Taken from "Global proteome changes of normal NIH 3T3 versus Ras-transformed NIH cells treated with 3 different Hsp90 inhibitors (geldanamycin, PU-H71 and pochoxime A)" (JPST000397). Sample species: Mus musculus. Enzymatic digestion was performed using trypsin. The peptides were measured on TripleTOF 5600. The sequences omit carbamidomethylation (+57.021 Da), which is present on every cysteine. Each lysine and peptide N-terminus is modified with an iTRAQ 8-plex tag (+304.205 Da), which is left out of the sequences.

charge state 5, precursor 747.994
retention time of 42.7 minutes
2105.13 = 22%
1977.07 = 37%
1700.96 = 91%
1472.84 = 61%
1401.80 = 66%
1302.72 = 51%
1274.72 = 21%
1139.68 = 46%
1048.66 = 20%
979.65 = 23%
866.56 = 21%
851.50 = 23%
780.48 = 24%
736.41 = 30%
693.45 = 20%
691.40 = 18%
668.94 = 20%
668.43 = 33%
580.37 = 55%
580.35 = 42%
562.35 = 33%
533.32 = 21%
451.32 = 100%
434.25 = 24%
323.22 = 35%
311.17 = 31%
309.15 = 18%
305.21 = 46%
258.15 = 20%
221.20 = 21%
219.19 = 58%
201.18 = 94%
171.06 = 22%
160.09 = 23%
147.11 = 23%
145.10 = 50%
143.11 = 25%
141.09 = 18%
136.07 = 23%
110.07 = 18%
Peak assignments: 451.32 -> y1 +K, 580.37 -> y2 +E, 693.45 -> y3 +L, 780.48 -> y4 +S, 434.25 -> b1 +E, 866.56 -> b2 +K, 979.65 -> b3 +L, 1139.68 -> b4 +C, 1302.72 -> b5 +Y, 1401.80 -> b6 +V, 1472.84 -> b7 +A, 1700.96 -> b9 +LD, 1977.07 -> b11 +FE, 2105.13 -> b12 +Q, 562.35 -> y2-H2O, 136.07 -> imm Y, 305.21 -> cleaved tag
Peptide call: EKLCYVALDFEQEM(+15.99)ATAASSSSLEK
Estimated probability: 99%
Next best: -
Calculated monoisotopic mass: 3734.9151 Da; Share of listed intensity explained: 52%; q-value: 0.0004